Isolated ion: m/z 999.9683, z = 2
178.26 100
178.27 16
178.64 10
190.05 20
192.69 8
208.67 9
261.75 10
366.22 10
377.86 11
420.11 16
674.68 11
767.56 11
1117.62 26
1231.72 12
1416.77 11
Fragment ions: 1117.62 y10, 1416.77 y13 +ADL, 190.05 b1 +(ac)-M(ox), 420.11 b3 +DD
Best candidate: (ac)-M(ox)DDYADLSNTELTALLR
Chance of being right: 90%
Modifications: acetylation on the N-terminus and oxidation on M1 | Precursor error: -1.6 ppm | Backbone bonds with an ion: 4 of 16

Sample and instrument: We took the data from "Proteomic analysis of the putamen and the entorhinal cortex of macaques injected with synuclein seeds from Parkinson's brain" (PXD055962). Experimental condition: organism: Papio (baboon). Protease: trypsin. Fragmentation was carried out by HCD, with Orbitrap Fusion Lumos as the instrument.